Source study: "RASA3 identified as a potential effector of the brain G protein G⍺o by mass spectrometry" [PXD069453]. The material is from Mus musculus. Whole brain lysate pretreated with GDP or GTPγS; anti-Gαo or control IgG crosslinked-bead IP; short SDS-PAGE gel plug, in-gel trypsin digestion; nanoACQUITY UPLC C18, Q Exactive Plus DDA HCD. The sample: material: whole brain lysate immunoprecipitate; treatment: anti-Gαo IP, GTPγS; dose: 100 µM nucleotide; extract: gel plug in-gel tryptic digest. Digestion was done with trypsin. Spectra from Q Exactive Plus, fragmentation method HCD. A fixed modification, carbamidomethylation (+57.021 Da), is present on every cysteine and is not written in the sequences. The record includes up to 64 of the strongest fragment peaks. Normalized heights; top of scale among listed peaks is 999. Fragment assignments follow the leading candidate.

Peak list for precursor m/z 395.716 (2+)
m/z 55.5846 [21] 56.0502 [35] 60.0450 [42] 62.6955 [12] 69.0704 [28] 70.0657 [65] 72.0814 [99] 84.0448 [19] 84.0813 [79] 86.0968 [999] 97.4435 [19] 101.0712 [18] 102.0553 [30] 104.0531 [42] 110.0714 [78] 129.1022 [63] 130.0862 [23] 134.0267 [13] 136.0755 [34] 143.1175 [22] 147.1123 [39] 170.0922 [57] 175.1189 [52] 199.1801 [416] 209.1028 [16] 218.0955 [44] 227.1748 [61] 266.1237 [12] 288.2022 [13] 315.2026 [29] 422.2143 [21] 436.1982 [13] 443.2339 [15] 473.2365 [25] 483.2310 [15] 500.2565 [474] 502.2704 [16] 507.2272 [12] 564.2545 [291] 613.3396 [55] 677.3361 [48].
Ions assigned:
86.10: immonium L/I
104.05: immonium M
175.12: y1
199.18: a2
227.17: b2
436.20: y3
443.23: y4-CH4SO
500.26: y5-CH4SO
507.23: y4
564.25: y5
613.34: y6-CH4SO
677.34: y6
Leading candidate: IIGANM(+15.99)R [confident]
PTMs: oxidation on M6 | Chemical formula: C32H59N11O10S | Calculated mass: 789.4167 Da | Matched intensity: 72% | Cleavages seen: 5 of 6 | Neutral mass: 789.417 Da